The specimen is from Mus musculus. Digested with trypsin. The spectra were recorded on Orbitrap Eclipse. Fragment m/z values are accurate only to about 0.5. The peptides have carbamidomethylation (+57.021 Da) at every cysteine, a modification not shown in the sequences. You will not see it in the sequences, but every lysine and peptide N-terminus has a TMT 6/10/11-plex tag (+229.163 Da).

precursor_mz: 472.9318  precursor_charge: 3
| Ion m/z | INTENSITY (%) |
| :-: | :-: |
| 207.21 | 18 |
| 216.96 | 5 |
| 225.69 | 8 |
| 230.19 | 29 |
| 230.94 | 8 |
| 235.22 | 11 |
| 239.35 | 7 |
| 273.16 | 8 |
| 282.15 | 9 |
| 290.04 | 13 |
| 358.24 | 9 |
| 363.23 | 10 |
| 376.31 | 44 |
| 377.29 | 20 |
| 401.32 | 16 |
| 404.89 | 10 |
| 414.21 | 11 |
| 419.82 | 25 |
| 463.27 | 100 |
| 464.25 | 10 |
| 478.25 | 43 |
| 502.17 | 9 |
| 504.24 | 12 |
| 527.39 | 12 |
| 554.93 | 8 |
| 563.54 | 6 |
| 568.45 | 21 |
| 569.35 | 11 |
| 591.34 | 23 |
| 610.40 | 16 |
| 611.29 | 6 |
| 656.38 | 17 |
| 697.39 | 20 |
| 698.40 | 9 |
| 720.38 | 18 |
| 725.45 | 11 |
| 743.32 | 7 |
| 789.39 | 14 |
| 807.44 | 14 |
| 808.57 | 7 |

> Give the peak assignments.
y(2) at 463.27, y(1) at 376.31, b(2) at 478.25, b(3) at 591.34, y(4) at 697.39, b(4) at 720.38, y(3) at 610.40, b(5)-H2O at 789.39, b(5) at 807.44, y(5)^2 at 414.21, y(2) iso1 at 464.25, y(1)-H2O at 358.24, y(4) iso1 at 698.40, b(5) iso1 at 808.57, y(3) iso1 at 611.29

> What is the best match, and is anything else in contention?
M(ox)TLESFSK [99%]

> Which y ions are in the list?
y1, y2, y3, y4 and y5.

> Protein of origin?
Glutathione S-transferase omega-1 (Gsto1, O09131), residues 115 to 122.

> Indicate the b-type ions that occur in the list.
b2, b3, b4 and b5.